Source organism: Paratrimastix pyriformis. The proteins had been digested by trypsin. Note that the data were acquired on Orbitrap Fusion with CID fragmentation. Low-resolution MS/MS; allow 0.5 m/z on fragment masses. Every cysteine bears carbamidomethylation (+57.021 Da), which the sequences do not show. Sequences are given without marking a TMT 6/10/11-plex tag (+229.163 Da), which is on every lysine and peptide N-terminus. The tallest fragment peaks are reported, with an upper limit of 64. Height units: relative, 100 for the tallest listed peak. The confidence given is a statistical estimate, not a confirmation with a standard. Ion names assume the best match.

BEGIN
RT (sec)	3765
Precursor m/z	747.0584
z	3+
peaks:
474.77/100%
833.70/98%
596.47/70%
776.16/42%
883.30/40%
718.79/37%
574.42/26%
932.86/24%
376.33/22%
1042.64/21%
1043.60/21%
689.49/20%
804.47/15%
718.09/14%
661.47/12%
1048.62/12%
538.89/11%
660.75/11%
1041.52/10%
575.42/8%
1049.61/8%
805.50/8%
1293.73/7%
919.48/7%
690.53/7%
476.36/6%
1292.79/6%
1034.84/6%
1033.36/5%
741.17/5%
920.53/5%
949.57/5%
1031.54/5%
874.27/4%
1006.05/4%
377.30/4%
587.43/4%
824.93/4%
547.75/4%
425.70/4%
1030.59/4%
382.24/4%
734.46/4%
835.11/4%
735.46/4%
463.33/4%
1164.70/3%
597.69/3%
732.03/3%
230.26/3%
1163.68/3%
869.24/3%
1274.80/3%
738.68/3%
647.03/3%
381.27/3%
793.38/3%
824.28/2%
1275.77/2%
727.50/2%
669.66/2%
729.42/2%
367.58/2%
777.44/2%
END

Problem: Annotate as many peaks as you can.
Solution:
376.33: y1
574.42: y3
689.49: y4
804.47: y5
919.48: y6
1163.68: y8
647.03: y9^2+
587.43: b1
381.27: b3^2+
474.77: b5^2+
538.89: b6^2+
596.47: b7^2+
660.75: b8^2+
718.79: b9^2+
776.16: b10^2+
833.70: b11^2+
883.30: b12^2+
932.86: b13^2+
1030.59: y7-H2O
1031.54: y7-NH3
1048.62: y7 or a6
377.30: y1 isotope
575.42: y3 isotope
690.53: y4 isotope
805.50: y5 isotope
920.53: y6 isotope

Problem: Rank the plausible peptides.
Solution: KSSADEDEDDDVVK (99%)

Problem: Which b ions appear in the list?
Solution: b1, b3, b5, b6, b7, b8, b9, b10, b11, b12 and b13.

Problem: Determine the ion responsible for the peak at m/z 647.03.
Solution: The ion y9^2+ gives the peak at m/z 647.03; it corresponds to the last 9 residues (EDEDDDVVK), charge 2+.

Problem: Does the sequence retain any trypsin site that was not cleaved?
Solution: missed=1; after K1.